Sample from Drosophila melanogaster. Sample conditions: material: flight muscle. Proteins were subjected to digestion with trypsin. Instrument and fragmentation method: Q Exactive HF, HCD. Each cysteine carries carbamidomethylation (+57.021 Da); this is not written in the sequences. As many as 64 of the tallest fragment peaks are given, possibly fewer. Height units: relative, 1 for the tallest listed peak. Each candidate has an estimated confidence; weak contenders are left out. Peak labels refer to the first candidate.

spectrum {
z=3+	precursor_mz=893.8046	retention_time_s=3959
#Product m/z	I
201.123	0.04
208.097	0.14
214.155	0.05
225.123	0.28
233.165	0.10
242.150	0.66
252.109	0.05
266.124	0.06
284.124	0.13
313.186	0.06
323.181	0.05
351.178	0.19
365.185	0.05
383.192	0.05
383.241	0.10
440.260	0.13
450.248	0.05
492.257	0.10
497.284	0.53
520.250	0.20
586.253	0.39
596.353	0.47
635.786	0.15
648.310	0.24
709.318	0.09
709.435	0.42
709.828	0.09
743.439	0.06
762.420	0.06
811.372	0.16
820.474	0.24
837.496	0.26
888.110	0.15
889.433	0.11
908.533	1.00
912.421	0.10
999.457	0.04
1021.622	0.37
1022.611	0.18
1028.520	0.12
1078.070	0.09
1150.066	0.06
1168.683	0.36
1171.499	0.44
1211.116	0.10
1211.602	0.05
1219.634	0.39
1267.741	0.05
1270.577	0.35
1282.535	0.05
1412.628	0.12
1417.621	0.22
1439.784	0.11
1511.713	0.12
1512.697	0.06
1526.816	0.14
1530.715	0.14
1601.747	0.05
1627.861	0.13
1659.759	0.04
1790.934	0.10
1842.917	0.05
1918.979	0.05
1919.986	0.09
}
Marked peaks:
m/z 383.24: y3 +HVK
m/z 440.26: y4 +G
m/z 497.28: y5 +G
m/z 596.35: y6 +V
m/z 709.44: y7 +L
m/z 837.50: y8 +Q
m/z 908.53: y9 +A
m/z 1021.62: y10 +I
m/z 1168.68: y11 +F
m/z 1267.74: y12 +V
m/z 1439.78: y14 +GD
m/z 1526.82: y15 +S
m/z 1627.86: y16 +T
m/z 1790.93: y17 +Y
m/z 1918.98: y18 +Q
m/z 1028.52: y19++ +H
m/z 1078.07: y20++ +V
m/z 1219.63: y23++ +PAD
m/z 242.15: b2 +IQ
m/z 1412.63: b13
m/z 1511.71: b14 +V
m/z 1842.92: b17 +FIA
m/z 820.47: y8-NH3
m/z 1211.12: y23-NH3++
m/z 225.12: b2-NH3
m/z 214.16: a2
m/z 888.11: parent-NH3+++
m/z 252.11: GGH internal
m/z 266.12: HQ internal
m/z 284.12: PAD internal
m/z 313.19: IAQ internal
m/z 351.18: VGGH internal
m/z 383.19: PADV internal
m/z 520.25: PADVH internal
m/z 648.31: PADVHQ internal
m/z 1919.99: y18 isotope
Putative IDs:
1. IQPADVHQYTSGDVFIAQLVGGHVK	firm
Modifications: none; Monoisotopic mass: 2678.3816 Da; Precursor mass error: +3.8 ppm; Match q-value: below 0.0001; Observed mass: 2678.392 Da